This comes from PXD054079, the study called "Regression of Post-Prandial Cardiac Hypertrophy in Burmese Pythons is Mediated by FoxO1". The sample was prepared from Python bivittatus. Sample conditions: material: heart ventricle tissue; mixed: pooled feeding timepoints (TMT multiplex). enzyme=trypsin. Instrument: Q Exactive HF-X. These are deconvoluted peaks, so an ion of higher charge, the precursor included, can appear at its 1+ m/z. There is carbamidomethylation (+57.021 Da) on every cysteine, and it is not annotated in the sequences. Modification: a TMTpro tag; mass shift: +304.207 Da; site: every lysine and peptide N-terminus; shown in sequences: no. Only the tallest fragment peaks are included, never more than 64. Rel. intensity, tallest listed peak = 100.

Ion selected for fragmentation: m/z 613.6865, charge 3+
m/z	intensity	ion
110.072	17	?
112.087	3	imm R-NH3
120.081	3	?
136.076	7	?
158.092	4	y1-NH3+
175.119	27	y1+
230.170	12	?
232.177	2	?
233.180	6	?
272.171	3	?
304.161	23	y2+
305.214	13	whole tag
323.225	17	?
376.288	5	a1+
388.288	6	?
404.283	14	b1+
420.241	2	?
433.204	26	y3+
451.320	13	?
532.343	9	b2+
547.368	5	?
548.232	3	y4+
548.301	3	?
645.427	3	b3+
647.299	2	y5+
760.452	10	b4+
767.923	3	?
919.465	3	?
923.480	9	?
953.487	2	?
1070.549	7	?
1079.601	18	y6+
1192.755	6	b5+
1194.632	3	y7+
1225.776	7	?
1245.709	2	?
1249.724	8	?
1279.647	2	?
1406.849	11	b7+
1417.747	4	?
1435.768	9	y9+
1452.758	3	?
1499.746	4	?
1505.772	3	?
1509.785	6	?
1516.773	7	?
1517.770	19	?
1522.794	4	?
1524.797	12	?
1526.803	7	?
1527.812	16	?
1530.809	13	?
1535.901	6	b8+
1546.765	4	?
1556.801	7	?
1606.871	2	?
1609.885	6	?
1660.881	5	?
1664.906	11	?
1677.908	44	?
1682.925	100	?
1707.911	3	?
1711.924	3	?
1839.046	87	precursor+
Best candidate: VQIDKVDEER
Match confidence: 99%
Lower-ranked matches: none found
Formula: C67[13C]14H137N17[15N]4O26; Theoretical neutral mass: 1838.0395 Da; Share of listed intensity explained: 40%; Backbone bonds with an ion: 9 of 9; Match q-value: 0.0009; Species: Python bivittatus; Cleavage: one end was not made by the enzyme